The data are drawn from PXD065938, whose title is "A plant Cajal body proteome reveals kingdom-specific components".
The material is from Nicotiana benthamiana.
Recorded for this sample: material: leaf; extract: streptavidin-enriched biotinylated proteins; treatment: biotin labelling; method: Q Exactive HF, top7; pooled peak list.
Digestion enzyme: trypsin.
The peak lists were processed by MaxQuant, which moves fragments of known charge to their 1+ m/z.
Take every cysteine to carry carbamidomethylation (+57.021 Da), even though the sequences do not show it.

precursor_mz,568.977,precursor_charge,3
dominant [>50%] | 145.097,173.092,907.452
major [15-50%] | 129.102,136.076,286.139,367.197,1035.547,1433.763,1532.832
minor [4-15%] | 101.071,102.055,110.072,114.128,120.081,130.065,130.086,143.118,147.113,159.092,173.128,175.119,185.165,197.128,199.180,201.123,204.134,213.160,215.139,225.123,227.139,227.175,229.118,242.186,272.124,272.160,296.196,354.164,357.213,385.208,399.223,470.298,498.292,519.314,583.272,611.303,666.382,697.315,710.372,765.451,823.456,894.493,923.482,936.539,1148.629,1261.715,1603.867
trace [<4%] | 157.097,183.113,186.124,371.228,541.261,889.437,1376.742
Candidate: TAVGDLLKPLNSEYGK (prob. 99%)
Modifications: none
Molecular formula: C76H125N19O25
Calculated monoisotopic mass: 1703.9094 Da
Intensity explained: 75%
Bonds covered: 13 of 15
Labelled peaks: y8 907.452, a2 145.097, b2 173.092, y1-H2O 129.102, y14 1532.832, y13 1433.763, y9 1035.547, internal GDL 286.139, imm. Y 136.076, y3 367.197, y2 204.134, y1 147.113, internal VGD 272.124, internal GDLL 399.223, internal LK 242.186, internal DL-CO 201.123, imm. E 102.055, y10 1148.629, y1-NH3 130.086, internal VGDL 385.208, y11 1261.715, internal DLLK 470.298, internal LL-CO 199.180, y15 1603.867, y6 697.315, internal LL 227.175, b3 272.160, y5 583.272, internal DL 229.118, y8-H2O 889.437, internal PLNSE 541.261, y2-H2O 186.124, y12 1376.742, internal VG 157.097